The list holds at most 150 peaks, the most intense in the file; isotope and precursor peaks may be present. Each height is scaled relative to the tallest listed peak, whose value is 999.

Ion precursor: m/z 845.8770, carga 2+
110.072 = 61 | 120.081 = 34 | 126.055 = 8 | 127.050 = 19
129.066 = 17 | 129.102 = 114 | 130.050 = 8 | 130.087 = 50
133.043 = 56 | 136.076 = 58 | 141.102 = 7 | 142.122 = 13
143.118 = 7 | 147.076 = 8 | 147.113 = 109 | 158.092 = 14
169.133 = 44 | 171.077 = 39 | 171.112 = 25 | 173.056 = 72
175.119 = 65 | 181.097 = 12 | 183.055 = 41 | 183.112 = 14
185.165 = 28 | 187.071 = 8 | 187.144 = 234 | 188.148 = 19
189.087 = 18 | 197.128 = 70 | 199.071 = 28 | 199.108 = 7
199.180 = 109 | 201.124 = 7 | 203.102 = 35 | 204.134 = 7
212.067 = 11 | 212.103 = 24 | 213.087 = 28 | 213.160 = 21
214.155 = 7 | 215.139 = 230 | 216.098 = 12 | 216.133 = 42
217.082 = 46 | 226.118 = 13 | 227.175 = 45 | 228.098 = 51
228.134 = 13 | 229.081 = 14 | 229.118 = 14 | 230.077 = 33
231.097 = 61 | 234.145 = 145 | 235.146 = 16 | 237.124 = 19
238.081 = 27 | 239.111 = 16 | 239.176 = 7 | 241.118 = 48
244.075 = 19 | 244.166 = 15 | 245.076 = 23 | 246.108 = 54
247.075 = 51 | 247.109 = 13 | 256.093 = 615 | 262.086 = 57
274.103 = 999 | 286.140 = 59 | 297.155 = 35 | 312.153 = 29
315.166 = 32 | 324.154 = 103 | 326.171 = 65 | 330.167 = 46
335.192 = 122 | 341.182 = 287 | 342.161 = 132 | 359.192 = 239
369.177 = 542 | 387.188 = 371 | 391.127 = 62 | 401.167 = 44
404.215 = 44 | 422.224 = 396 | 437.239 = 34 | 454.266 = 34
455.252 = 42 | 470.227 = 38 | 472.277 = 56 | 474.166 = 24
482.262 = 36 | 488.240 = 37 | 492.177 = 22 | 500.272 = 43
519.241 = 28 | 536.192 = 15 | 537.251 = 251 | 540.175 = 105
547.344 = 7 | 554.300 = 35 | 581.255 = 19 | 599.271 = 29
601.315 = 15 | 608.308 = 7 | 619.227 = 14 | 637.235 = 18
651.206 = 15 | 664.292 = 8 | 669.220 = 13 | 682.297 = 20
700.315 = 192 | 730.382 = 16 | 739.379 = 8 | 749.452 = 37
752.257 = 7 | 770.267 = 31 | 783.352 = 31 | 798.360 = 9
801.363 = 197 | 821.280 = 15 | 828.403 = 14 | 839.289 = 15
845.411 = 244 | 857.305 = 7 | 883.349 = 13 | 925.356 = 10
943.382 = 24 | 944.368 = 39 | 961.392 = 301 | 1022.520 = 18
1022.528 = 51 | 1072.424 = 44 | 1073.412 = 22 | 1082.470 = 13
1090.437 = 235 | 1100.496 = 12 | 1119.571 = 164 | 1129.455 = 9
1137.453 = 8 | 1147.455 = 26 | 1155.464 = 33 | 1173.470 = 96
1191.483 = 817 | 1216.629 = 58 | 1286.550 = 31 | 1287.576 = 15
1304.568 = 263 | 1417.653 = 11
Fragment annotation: 147.113 y1, 234.145 y2, 335.192 y3, 422.224 y4, 537.251 y5, 700.315 y6, 801.363 y7, 961.392 y8, 1090.437 y9, 1191.483 y10, 1304.568 y11, 1417.653 y12, 173.056 b2, 274.103 b3, 387.188 b4, 500.272 b5, 601.315 b6, 129.102 y1-H2O, 130.087 y1-NH3, 216.133 y2-H2O, 404.215 y4-H2O, 519.241 y5-H2O, 783.352 y7-H2O, 943.382 y8-H2O, 944.368 y8-NH3, 1072.424 y9-H2O, 1073.412 y9-NH3, 1173.470 y10-H2O, 1286.550 y11-H2O, 256.093 b3-H2O, 369.177 b4-H2O, 482.262 b5-H2O, 246.108 a3, 359.192 a4, 472.277 a5, 171.077 int(ST-H2O), 187.144 int(TL-CO), 189.087 int(ST), 197.128 int(TL-H2O), 199.071 int(DT-H2O), 199.180 int(LI-CO), 203.102 int(TE-CO), 213.087 int(TE-H2O), 215.139 int(TL), 217.082 int(DT), 227.175 int(LI), 231.097 int(TE), 244.075 int(C[Carbamidomethyl]T-H2O), 262.086 int(C[Carbamidomethyl]T), 312.153 int(DTL-H2O), 330.167 int(DTL), 391.127 int(TEC[Carbamidomethyl]), 492.177 int(TEC[Carbamidomethyl]T), 540.175 int(C[Carbamidomethyl]TYD), 133.043 immonium C(cam), 136.076 immonium Y, 188.148 int(TL-CO) 13C, 235.146 y2 13C
Candidate: GDTLITEC[Carbamidomethyl]TYDSTSK [high]
PTMs: carbamidomethylation on C8; Formula: C69H111N17O30S; Precursor mass error: -0.5 ppm; Share of listed intensity explained: 74%; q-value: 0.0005; Order not shown by the fragments: G1-D2

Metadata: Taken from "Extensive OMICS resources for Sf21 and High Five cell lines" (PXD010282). Organisms in this study: Spodoptera frugiperda and Trichoplusia ni. The proteins underwent trypsin digestion. Multiply charged fragments may be listed at their singly charged m/z, since the data were charge-deconvoluted.